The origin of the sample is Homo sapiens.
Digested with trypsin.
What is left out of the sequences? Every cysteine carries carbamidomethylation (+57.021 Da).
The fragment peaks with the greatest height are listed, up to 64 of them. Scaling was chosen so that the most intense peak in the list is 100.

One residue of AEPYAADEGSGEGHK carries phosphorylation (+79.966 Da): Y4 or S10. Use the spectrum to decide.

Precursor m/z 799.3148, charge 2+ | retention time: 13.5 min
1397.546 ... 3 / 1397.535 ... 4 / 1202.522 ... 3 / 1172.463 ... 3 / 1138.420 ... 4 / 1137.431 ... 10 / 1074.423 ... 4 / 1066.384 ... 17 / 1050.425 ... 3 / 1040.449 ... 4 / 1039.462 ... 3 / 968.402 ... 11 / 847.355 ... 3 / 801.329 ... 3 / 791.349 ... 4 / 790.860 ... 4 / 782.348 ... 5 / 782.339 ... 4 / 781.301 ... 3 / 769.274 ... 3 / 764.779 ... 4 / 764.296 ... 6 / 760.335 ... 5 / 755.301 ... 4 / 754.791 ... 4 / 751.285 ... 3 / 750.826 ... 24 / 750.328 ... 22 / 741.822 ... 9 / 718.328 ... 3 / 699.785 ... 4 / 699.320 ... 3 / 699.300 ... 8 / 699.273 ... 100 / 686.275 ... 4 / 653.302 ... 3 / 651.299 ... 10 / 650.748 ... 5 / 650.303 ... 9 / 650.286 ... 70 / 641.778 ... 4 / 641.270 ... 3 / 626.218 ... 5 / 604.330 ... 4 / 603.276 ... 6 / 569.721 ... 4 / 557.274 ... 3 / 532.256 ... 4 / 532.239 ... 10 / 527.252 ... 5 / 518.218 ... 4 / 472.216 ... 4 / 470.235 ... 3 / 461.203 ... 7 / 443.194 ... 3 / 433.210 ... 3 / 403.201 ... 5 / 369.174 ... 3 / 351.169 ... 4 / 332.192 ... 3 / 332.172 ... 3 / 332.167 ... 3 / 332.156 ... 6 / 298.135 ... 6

The modification lies on S10, hence AEPYAADEGS(+79.97)GEGHK. On the basis of b5 at 532.239, y10 at 1066.384 and y11 at 1137.431, the site that fits is S10, not Y4.

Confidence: 99%
Assignments: {"298.135": "b3", "403.201": "internal PYAA", "433.210": "a4", "443.194": "b4-H2O", "461.203": "b4", "470.235": "y4", "527.252": "y5", "532.239": "b5", "603.276": "b6", "650.286": "y13-H3PO4 2+", "650.748": "y12 2+", "653.302": "y7-H3PO4", "699.273": "y13 2+", "750.328": "p-H3PO4 2+", "750.826": "p-H3PO4 2+ M+1", "751.285": "y7", "754.791": "y14-H2O 2+", "782.339": "y8-H3PO4", "847.355": "b8", "968.402": "y10-H3PO4", "1066.384": "y10", "1137.431": "y11", "1202.522": "y12-H3PO4", "1397.535": "y13"}